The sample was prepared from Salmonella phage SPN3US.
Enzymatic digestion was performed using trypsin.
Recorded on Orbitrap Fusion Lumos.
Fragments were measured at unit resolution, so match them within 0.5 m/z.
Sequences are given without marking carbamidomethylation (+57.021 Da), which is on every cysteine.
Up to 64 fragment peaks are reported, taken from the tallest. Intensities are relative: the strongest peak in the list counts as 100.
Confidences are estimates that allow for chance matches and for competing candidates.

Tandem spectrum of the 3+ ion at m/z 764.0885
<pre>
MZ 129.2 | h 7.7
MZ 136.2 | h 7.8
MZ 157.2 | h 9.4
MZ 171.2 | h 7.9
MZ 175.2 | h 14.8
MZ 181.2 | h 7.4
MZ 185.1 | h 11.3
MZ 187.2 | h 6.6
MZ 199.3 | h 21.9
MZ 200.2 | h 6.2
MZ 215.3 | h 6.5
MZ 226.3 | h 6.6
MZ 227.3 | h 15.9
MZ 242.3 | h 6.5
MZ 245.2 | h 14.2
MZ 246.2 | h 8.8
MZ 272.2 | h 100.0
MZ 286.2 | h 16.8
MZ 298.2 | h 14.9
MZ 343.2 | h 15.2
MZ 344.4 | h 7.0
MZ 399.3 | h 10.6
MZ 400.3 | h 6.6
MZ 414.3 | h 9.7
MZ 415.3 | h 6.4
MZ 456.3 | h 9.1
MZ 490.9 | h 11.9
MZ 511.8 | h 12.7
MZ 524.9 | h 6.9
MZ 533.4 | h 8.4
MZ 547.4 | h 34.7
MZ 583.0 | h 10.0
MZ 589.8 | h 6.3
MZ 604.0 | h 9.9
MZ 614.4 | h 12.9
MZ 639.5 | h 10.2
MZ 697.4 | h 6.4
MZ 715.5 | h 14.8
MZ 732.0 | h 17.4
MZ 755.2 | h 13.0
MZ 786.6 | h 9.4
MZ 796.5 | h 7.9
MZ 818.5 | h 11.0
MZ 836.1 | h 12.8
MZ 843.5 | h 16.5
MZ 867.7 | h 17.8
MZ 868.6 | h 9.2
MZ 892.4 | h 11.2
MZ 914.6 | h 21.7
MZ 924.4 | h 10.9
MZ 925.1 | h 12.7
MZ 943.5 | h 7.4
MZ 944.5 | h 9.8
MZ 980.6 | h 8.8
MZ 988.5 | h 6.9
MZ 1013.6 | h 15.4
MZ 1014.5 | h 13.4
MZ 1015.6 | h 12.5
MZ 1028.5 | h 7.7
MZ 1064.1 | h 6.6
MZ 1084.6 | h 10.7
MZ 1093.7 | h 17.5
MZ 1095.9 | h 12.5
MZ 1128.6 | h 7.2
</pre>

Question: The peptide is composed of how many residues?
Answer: Length: 21 residues.

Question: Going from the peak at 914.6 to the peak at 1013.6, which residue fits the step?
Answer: The gap equals 99.0 and corresponds to valine (V), which has a residue mass of 99.1.

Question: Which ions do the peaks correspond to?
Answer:
175.2,y1+ +R
272.2,y2+ +P
614.4,y5+ +IND
715.5,y6+ +T
843.5,y7+ +Q
914.6,y8+ +A
1013.6,y9+ +V
1084.6,y10+ +A
227.3,b2+ +LL
298.2,b3+ +A
399.3,b7++
511.8,b9++ +PQ
1093.7,b10+ +A
547.4,b10++
604.0,b11++ +I
639.5,b12++ +A
157.2,y1-H2O+
697.4,y6-H2O+
199.3,a2+

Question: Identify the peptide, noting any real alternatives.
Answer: LLAIDRDPQAIAVAQTINDPR
Estimated confidence: 0.99

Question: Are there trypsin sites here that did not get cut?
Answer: 1 missed: after R6.